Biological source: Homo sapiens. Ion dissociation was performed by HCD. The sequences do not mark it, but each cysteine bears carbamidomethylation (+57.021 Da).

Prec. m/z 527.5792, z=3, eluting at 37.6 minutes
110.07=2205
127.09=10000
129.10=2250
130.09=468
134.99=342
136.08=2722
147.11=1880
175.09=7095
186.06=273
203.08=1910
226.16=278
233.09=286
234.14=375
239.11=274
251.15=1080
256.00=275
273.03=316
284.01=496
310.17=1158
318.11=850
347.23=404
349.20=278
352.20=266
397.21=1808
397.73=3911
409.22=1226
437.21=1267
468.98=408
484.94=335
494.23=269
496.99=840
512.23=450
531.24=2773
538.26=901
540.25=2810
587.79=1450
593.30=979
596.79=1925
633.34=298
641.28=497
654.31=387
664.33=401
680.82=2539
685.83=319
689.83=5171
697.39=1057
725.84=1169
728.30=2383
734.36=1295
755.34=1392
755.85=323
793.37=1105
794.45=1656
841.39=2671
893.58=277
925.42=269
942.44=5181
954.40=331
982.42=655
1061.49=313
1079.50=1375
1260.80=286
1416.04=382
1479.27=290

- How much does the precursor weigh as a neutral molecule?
  Take the m/z, subtract 1.00728, multiply what remains by 3, and you get 1579.716 Da.

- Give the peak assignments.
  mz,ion
147.11,y1 +K
310.17,y2 +Y
397.21,y3 +S
512.23,y4 +D
641.28,y5 +E
728.30,y6 +S
841.39,y7 +L
942.44,y8 +T
1079.50,y9 +H
540.25,y9^2+
596.79,y10^2+ +L
654.31,y11^2+ +D
689.83,y12^2+ +A
755.34,y13^2+ +M
203.08,b2 +AM
129.10,y1-H2O
130.09,y1-NH3
925.42,y8-NH3
1061.49,y9-H2O
531.24,y9-H2O^2+
587.79,y10-H2O^2+
680.82,y12-H2O^2+
175.09,a2
239.11,internal-HT
251.15,internal-LH
318.11,internal-MAD
352.20,internal-LHT
437.21,internal-ADLH
110.07,immonium H
136.08,immonium Y

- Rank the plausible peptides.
    AMADLHTLSEDSYK - 0.99

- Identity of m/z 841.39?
  m/z 841.39 corresponds to y7, i.e. the last 7 residues (LSEDSYK), charge 1+.

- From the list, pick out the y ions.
  y1, y2, y3, y4, y5, y6, y7, y8, y9, y10, y11, y12 and y13.